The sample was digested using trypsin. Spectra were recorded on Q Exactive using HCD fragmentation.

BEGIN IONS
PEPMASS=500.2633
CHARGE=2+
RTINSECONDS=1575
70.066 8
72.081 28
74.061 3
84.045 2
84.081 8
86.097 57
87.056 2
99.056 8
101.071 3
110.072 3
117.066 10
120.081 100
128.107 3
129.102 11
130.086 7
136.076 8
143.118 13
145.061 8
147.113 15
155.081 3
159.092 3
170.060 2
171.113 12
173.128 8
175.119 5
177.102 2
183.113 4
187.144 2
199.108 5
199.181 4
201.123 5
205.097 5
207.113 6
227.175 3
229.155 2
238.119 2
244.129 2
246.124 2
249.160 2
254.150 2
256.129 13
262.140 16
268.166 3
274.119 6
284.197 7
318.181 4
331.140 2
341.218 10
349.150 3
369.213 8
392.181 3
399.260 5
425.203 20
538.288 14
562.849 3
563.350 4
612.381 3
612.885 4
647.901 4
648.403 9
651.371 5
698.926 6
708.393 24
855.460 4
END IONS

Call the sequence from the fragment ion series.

At charge 2+, a precursor m/z of 500.2633 gives a neutral mass of 998.512 Da.

y series, read from the C-terminus, starting from water plus a proton (19.018):
y1 147.113: +128.095 = K
y2 262.140: +115.027 = D
y3 425.203: +163.063 = Y
y4 538.288: +113.085 = L/I
y5 651.371: +113.083 = L/I
y6 708.393: +57.022 = G
y7 855.460: +147.067 = F
Gap between the last y ion and the whole peptide (MH+): 144.06 = a gap that fits G + S (order open)

Reading the b ions from the N-terminus, with a proton (1.007) as the start:
b2 145.061: +144.054 = a gap that fits G + S (order open)
b4 349.150: +204.089 = a gap that fits F + G (order open)

From these steps alone: <144.054>FGLLYDK. L stands for leucine or isoleucine, which have the same mass.

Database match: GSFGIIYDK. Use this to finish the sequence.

Gap 144.054 -> GS (144.053)
The peptide's calculated mass is 998.507 Da.

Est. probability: 99%
Fragment matches: y1 at 147.113, y2 at 262.140, y3 at 425.203, y4 at 538.288, y5 at 651.371, y6 at 708.393, y7 at 855.460, b2 at 145.061, b4 at 349.150, y1-H2O at 129.102, y1-NH3 at 130.086, y2-H2O at 244.129, b3-H2O at 274.119, b4-H2O at 331.140, a2 at 117.066, int. GI-CO at 143.118, int. GI at 171.113, int. FG-CO at 177.102, int. II-CO at 199.181, int. FG at 205.097, int. II at 227.175, int. GII at 284.197, int. FGI at 318.181, int. IYD at 392.181, K-NH3 immonium at 84.081, L/I immonium at 86.097, F immonium at 120.081, Y immonium at 136.076